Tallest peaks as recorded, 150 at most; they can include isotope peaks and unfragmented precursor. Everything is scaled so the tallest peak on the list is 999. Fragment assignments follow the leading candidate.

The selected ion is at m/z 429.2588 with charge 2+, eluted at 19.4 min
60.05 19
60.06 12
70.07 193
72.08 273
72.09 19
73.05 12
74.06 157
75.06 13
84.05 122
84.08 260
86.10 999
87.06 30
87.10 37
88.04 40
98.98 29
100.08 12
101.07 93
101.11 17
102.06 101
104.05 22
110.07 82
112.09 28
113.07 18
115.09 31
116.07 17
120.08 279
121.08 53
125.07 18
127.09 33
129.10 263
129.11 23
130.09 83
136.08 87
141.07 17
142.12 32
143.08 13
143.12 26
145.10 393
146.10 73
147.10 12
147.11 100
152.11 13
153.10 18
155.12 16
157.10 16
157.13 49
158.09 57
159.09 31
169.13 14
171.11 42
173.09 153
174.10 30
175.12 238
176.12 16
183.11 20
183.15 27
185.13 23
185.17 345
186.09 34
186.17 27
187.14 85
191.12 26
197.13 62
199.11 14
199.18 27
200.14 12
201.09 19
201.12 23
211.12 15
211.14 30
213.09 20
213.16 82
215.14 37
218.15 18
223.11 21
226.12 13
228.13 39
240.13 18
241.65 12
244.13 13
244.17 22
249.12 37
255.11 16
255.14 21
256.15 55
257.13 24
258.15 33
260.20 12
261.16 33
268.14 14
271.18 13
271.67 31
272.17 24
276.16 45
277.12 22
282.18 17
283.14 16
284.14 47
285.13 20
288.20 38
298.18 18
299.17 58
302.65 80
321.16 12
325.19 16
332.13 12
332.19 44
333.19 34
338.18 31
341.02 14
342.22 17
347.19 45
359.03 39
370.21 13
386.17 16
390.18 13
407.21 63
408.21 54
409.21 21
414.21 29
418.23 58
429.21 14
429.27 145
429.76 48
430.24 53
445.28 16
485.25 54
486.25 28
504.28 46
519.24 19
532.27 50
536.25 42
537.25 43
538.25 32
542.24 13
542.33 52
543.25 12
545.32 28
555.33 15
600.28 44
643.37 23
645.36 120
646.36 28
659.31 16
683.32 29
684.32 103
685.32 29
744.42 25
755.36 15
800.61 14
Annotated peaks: 147.11 = y1, 276.16 = y2, 347.19 = y3, 418.23 = y4, 532.27 = y5, 645.36 = y6, 213.16 = b2, 129.10 = y1-H2O, 130.09 = y1-NH3, 258.15 = y2-H2O, 185.17 = a2, 257.13 = internal-NAA, 299.17 = internal-LNA, 370.21 = internal-LNAA, 386.17 = internal-NAAE, 72.08 = imm(V), 84.05 = imm(E-H2O), 84.08 = imm(K-NH3), 86.10 = imm(L/I), 87.06 = imm(N), 101.11 = imm(K), 102.06 = imm(E), 87.10 = imm(L/I) iso1, 186.17 = a2 iso1, 646.36 = y6 iso1
Rank 1: LVLNAAEK
How sure: 99%
PTMs: none
Monoisotopic mass: 856.5018 Da
Intensity explained: 39%
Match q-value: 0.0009
Precursor neutral mass: 856.503 Da
Stretches of unproven order: L1-V2

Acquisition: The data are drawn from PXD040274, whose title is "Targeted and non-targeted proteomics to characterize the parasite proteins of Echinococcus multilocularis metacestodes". Material from Echinococcus multilocularis was analysed. Vesicle tissue lysed in 8 M urea, reduced, alkylated, short SDS-PAGE, lane cut into five slices, in-gel trypsin digestion; nanoLC C18 40-min gradient on Q Exactive, data-dependent top-10 label-free acquisition. Experimental condition: material: metacestode vesicle tissue; method: nanoLC C18, Q Exactive, data-dependent label-free. Proteolysis: trypsin. Fragmentation | HCD.